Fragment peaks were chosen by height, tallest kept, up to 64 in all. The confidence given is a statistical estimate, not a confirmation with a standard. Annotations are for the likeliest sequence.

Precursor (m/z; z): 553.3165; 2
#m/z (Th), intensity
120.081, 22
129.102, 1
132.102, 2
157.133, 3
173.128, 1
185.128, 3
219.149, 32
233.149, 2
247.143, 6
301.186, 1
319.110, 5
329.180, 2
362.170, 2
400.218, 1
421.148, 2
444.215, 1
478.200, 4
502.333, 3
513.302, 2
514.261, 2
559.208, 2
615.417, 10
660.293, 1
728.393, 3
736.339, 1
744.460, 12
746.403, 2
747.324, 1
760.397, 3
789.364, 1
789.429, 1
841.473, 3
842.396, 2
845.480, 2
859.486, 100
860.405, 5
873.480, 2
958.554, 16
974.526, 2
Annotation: 132.10 = y1 +L, 233.15 = y2 +T, 502.33 = y4 +RI, 615.42 = y5 +L, 744.46 = y6 +E, 859.49 = y7 +D, 958.55 = y8 +V, 247.14 = b2 +FV, 362.17 = b3 +D, 760.40 = b6 +ELR, 873.48 = b7 +I, 974.53 = b8 +T, 841.47 = y7-H2O, 219.15 = a2, 845.48 = a7, 514.26 = int. DELR, 120.08 = F immonium
Candidate peptides:
- FVDELRITL (99%)
Chemical formula: C51H84N12O15 | Theoretical neutral mass: 1104.6179 Da | Precursor mass error: +0.5 ppm | Backbone bonds with an ion: 8 of 8 | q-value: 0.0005 | Protein match: Sorting nexin-14 (SNX14, Q9Y5W7) | Protein positions: 162-170 | Residues whose order the peaks leave open: none

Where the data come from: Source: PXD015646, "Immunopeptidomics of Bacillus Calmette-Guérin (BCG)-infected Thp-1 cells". Sample details: organism: Homo sapiens infected with Mycobacterium bovis BCG; strain: THP-1; material: macrophage-like cells (PMA-differentiated); treatment: infection with BCG-GFP; extract: HLA class I-bound peptides (W6/32 immunoprecipitation); fraction: pooled even HPLC fractions. No protease was used to prepare these peptides. Which instrument? Orbitrap Fusion Lumos.